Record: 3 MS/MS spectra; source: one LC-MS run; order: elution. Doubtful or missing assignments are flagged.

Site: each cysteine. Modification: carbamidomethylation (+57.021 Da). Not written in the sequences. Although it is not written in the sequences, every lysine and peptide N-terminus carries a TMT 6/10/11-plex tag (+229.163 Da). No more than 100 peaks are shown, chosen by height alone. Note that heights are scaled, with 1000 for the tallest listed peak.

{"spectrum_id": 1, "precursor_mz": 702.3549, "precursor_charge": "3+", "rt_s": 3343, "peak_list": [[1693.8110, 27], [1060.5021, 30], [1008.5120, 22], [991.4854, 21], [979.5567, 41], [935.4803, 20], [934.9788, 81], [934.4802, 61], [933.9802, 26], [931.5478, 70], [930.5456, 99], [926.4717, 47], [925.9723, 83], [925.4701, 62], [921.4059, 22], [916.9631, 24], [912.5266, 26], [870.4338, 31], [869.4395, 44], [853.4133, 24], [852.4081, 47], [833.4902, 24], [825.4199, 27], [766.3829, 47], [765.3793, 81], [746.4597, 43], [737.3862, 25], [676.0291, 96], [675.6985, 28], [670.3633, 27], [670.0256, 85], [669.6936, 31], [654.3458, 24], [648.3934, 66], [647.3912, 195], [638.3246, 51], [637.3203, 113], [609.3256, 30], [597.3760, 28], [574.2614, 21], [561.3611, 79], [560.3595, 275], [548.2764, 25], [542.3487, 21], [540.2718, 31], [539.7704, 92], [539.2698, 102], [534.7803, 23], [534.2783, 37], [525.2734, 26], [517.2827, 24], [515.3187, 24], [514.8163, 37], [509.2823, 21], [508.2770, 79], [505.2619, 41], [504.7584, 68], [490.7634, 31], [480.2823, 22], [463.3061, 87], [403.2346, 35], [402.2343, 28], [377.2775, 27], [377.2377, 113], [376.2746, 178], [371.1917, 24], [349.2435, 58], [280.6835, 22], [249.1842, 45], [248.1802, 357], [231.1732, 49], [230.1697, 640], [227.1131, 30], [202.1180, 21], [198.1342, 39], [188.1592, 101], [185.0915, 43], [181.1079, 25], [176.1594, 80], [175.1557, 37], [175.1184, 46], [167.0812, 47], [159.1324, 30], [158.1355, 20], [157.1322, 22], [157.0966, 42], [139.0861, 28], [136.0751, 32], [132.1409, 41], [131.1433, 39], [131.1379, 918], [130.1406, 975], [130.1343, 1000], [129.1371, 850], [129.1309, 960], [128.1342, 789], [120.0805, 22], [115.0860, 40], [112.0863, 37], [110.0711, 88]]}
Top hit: FMEQSRS(+79.97)PSVSPSK (prob. 99%)
Identified fragments:
130.1343 reporter
130.1406 reporter
129.1309 reporter
131.1379 reporter
129.1371 reporter
128.1342 reporter
230.1697 whole tag
560.3595 y3
647.3912 y4
376.2746 y1
377.2377 b1
637.3203 b3
539.2698 b7-98^2+
930.5456 y7
539.7704 b7-98^2+ M+1
463.3061 y2
765.3793 b4
561.3611 y3 M+1
508.2770 b2
931.5478 y7 M+1
504.7584 b6^2+
648.3934 y4 M+1
349.2435 a1
638.3246 b3 M+1
231.1732 whole tag M+1
766.3829 b4 M+1
852.4081 b5
746.4597 y5
132.1409 reporter M+1
505.2619 b6^2+ M+1
131.1433 reporter
112.0863 imm(R-17)
540.2718 b7-98^2+ M+2
669.6936 precursor-98^3+
609.3256 a3
377.2775 y1 M+1
912.5266 y7-18
737.3862 a4
833.4902 y6
853.4133 b5 M+1
371.1917 int(PSVS)
1008.5120 b6
280.6835 y3^2+
480.2823 a2
120.0805 imm(F)
509.2823 b2 M+1
542.3487 y3-18
991.4854 b6-17

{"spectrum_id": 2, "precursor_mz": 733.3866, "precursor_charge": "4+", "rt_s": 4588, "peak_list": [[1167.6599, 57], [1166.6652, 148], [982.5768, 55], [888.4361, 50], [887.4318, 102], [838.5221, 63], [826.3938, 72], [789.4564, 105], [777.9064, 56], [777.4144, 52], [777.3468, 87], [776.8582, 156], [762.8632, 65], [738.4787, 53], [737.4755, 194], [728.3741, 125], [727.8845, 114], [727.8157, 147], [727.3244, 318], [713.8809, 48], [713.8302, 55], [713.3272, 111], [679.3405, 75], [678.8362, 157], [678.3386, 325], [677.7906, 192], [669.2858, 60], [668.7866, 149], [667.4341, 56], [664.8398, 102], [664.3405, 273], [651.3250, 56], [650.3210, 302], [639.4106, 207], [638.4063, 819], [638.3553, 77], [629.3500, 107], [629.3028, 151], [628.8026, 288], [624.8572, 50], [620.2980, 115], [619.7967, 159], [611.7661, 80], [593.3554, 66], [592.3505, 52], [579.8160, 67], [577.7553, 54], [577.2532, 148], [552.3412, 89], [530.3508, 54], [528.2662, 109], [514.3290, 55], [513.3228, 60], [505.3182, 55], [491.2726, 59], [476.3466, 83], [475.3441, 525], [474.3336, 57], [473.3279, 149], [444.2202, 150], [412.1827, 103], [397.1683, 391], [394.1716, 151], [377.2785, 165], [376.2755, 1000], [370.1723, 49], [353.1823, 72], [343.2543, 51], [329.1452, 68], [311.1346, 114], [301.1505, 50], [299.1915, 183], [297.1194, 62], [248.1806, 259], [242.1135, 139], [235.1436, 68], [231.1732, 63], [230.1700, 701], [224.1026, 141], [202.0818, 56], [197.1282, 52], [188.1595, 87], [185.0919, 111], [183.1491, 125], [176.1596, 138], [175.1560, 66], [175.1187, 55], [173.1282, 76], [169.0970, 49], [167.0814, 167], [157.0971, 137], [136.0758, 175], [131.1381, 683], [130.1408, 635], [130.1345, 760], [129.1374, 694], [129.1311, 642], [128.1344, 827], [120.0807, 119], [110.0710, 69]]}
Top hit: S(+79.97)PRPAS(+79.97)PASNVVVLPSGSTVYVK (prob. 99%)
Identified fragments:
376.2755 y1
128.1344 reporter
638.4063 y3
130.1345 reporter
230.1700 whole tag
129.1374 reporter
131.1381 reporter
129.1311 reporter
130.1408 reporter
475.3441 y2
397.1683 b1
678.3386 b11-98^2+
727.3244 b11^2+
650.3210 b3
628.8026 b10-98^2+
639.4106 y3 M+1
737.4755 y4
677.7906 b10^2+
136.0758 imm(Y)
167.0814 int(PS-18)
377.2785 y1 M+1
678.8362 b11-98^2+ M+1
776.8582 b12^2+
629.3028 b10-98^2+ M+1
444.2202 b6-98^2+
668.7866 b10-18^2+
1166.6652 y9
577.2532 b8^2+
224.1026 int(PSG-18)
242.1135 int(PSG)
157.0971 int(PS-28)
185.0919 int(PS)
528.2662 b8-98^2+
887.4318 b6-98
552.3412 b3-98
476.3466 y2 M+1
611.7661 b9-18^2+
679.3405 b11-98^2+ M+2
826.3938 b13^2+
329.1452 int(PSGS)
231.1732 whole tag M+1
838.5221 y5
669.2858 b10-18^2+ M+1
1167.6599 y9 M+1
202.0818 int(SN)
651.3250 b3 M+1
982.5768 y7
577.7553 b8^2+ M+1
738.4787 y4 M+1
301.1505 int(SNV)
888.4361 b6-98 M+1
370.1723 int(PASN)
169.0970 int(PA)

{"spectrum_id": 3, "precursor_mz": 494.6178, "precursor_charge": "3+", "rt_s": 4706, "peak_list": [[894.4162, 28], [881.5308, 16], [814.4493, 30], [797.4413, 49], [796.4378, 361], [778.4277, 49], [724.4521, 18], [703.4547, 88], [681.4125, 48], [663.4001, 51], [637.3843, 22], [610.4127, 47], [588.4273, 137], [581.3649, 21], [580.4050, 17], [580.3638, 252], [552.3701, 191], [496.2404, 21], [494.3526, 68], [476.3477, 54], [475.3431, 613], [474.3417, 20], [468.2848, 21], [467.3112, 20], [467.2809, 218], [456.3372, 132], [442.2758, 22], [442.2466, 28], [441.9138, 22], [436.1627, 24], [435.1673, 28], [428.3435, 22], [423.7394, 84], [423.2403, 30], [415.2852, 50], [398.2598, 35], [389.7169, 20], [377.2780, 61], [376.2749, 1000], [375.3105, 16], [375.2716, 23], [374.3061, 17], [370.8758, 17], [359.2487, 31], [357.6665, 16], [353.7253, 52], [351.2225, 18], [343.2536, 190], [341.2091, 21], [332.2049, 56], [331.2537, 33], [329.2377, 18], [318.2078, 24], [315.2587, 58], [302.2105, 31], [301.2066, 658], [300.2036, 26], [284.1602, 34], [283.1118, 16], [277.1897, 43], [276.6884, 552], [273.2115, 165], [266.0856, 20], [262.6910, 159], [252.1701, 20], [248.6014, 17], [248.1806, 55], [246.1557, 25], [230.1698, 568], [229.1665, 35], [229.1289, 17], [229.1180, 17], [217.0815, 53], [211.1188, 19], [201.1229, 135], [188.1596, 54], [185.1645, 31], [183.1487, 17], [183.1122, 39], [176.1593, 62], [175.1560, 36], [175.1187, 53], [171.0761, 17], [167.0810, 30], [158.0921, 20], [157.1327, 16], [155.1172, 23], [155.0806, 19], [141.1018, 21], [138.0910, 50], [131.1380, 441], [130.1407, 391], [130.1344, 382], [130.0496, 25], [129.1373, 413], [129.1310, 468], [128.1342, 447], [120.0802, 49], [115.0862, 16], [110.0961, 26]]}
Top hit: APS(+79.97)LTDLVK (prob. 50%) / APSLT(+79.97)DLVK (prob. 45%)
Too few site-determining ions to place the modification firmly.
Identified fragments, assuming the first:
376.2749 y1
301.2066 b1
475.3431 y2
230.1698 whole tag
129.1310 reporter
128.1342 reporter
131.1380 reporter
129.1373 reporter
130.1407 reporter
130.1344 reporter
796.4378 b6-98
580.3638 b4-98
467.2809 b3-98
273.2115 a1
588.4273 y3
201.1229 int(DL-28)
703.4547 y4
377.2780 y1 M+1
476.3477 y2 M+1
217.0815 int(TD)
797.4413 b6-98 M+1
681.4125 b5-98
398.2598 b2
359.2487 y1-17
302.2105 b1 M+1
894.4162 b6
468.2848 b3-98 M+1
581.3649 b4-98 M+1
229.1180 int(DL)

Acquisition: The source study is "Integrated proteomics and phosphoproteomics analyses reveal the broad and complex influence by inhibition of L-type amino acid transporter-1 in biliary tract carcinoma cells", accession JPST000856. The biological source of the sample is Homo sapiens. Four biliary tract cancer cell lines were treated with the LAT1-specific inhibitor JPH203 to examine changes in protein expression and phosphorylation signalling. Treated and control samples of each cell line were labelled with tandem mass tags and analysed as whole proteome and as IMAC-enriched phosphoproteome, each labelled set split into several fractions. Protein digestion was performed with trypsin. The instrument was Q Exactive.